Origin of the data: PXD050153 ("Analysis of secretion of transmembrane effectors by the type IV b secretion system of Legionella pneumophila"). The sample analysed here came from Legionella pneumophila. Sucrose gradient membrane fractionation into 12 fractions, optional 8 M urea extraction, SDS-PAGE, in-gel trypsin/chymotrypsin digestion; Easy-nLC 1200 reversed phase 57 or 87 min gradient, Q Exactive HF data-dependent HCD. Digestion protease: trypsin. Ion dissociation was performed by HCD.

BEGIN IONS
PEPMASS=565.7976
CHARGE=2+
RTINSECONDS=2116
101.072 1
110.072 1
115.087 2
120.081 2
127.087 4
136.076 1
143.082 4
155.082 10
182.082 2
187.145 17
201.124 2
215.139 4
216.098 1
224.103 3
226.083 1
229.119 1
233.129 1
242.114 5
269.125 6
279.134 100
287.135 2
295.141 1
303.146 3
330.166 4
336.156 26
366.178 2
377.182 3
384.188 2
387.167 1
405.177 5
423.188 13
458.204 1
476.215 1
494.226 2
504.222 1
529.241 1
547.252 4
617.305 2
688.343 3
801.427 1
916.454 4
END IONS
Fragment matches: y2 +HF = 303.146, y4 +SN = 504.222, y5 +L = 617.305, y6 +A = 688.343, y7 +I = 801.427, y8 +D = 916.454, b2 +TI = 215.139, b3 +D = 330.166, a2 = 187.145, imm(H) = 110.072, imm(F) = 120.081
Possible identities:
1) TIDIALSNHF (confidence 95%)
Chemical formula: C51H79N13O16
Cleavages seen: 6 of 9
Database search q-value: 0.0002
Neutral mass: 1129.581 Da
Cleavage: one end was not made by the enzyme